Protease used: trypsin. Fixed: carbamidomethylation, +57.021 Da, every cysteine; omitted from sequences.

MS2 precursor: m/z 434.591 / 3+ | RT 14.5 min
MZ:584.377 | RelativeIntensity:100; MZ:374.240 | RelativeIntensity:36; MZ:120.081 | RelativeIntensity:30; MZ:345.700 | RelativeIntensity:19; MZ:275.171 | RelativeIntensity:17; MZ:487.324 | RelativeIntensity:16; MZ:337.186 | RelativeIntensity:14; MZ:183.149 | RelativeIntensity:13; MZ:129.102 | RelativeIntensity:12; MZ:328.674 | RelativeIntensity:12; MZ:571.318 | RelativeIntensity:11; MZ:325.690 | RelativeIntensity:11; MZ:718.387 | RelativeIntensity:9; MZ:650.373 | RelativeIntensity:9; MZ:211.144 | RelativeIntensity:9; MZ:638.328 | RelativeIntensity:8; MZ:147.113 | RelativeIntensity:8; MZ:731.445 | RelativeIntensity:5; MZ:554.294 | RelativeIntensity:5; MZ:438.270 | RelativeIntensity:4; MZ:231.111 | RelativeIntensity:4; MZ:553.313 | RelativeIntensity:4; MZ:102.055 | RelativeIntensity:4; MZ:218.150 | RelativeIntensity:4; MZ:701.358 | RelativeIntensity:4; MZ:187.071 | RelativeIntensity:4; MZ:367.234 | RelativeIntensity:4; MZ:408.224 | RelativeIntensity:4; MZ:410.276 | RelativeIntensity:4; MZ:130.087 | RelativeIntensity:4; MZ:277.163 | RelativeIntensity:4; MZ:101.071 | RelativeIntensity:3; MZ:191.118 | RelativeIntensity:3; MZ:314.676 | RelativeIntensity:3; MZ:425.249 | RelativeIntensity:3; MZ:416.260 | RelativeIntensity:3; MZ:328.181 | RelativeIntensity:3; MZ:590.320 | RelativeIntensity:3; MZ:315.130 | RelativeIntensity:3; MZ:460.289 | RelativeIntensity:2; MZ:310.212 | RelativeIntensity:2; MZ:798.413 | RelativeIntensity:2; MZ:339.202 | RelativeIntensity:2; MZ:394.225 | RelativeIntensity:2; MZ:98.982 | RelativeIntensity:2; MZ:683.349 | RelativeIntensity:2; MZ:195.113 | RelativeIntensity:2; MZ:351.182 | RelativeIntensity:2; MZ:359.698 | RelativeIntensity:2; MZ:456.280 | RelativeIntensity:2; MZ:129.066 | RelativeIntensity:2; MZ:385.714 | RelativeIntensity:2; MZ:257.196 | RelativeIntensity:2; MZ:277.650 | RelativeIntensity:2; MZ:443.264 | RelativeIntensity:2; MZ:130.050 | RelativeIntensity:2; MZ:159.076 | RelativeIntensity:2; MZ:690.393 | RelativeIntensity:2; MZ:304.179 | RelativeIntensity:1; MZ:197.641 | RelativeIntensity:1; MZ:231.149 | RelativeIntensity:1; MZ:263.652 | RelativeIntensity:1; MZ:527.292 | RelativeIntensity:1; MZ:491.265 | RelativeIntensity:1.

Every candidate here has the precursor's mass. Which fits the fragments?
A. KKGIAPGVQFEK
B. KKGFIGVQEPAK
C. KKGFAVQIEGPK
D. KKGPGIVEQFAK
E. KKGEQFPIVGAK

E. Matching b and y ions: 3 for A, 5 for B, 4 for C, 4 for D and 14 for E.

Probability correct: 99%
Annotation:
immonium Q 101.07
immonium E 102.06
immonium F 120.08
int. GA 129.07
b2++ 129.10
y1-NH3 130.09
y1 147.11
int. GE-CO 159.08
int. PI-CO 183.15
int. GE 187.07
int. PI 211.14
y2 218.15
b2 257.20
y3 275.17
b5-NH3++ 277.65
int. PIV 310.21
int. GEQ 315.13
b6-NH3++ 351.18
b6++ 359.70
int. PIVG 367.23
y4 374.24
b7++ 408.22
b4-H2O 425.25
int. PIVGA 438.27
b4 443.26
y5 487.32
b5-H2O 553.31
b5-NH3 554.29
b5 571.32
y6 584.38
a6 690.39
b6-NH3 701.36
b6 718.39
y7 731.45
b7-NH3 798.41